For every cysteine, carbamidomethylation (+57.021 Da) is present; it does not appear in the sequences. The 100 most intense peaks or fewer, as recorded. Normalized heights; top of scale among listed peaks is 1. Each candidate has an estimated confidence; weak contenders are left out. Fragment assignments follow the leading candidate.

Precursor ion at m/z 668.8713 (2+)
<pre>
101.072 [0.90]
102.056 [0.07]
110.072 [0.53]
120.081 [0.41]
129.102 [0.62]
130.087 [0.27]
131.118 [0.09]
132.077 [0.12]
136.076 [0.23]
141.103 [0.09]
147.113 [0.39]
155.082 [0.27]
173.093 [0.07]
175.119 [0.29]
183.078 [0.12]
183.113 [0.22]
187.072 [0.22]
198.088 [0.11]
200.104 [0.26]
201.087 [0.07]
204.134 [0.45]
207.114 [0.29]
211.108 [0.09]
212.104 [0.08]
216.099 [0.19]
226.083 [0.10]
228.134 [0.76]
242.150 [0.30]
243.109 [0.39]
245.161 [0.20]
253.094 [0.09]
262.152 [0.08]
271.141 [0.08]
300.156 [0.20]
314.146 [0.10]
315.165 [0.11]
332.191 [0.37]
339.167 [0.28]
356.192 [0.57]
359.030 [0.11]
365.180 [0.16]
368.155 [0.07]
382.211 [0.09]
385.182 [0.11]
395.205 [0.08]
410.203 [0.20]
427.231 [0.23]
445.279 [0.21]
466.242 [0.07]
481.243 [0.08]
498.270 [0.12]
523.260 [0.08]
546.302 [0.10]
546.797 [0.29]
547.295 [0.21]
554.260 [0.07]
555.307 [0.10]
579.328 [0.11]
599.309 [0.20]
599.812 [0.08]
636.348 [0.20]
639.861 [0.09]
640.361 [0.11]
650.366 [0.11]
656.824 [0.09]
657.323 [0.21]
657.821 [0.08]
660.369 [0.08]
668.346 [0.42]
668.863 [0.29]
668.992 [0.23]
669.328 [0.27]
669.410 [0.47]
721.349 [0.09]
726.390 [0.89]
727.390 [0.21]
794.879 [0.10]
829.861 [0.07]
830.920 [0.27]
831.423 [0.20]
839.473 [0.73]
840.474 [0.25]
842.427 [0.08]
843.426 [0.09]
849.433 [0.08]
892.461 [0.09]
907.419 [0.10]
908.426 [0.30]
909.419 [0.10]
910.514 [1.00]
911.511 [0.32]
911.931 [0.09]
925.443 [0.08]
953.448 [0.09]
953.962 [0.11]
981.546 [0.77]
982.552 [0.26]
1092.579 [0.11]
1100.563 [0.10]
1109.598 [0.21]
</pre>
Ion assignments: y1 = 147.113; y2 = 204.134; y3 = 332.191; y4 = 445.279; y7 = 726.390; y8 = 839.473; y9 = 910.514; y10 = 981.546; y11 = 1109.598; y11(2+) = 555.307; b2 = 228.134; b3 = 356.192; b4 = 427.231; b5 = 498.270; b9 = 892.461; y1-18 = 129.102; y1-17 = 130.087; y3-17 = 315.165; y11-17 = 1092.579; y11-18(2+) = 546.302; y11-17(2+) = 546.797; b2-17 = 211.108; b3-17 = 339.167; b4-17 = 410.203; b5-17 = 481.243; b7-18 = 650.366; int(QA) = 200.104; int(IQ) = 242.150; int(NQ) = 243.109; int(QAA) = 271.141; int(NQA) = 314.146; int(NQAA) = 385.182; int(LGSH) = 395.205; int(SHIQ) = 466.242; imm Q = 101.072; imm H = 110.072; y11-17(2+) 13C = 547.295; y7 13C = 727.390; y8 13C = 840.474; y9 13C = 911.511; y10 13C = 982.552
Proposed peptide: LNQAALGSHIQGK
Chance of being right: 99%
Also possible: none
Chemical formula: C57H97N19O18 | Mass error: +1.6 ppm | Matched intensity: 59% | Bond coverage: 9 of 12 | Source protein: UvrABC system protein A (snorO, Q1D8L1) | Location: 265-277 | Order not fixed by the main ion series: L1-N2, G7-H9

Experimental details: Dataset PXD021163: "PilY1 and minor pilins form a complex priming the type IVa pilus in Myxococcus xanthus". The sample was taken from Myxococcus xanthus DK 1622. Sample conditions: strain: DK1622 derivative. The protease used was trypsin. Source instrument: Q Exactive.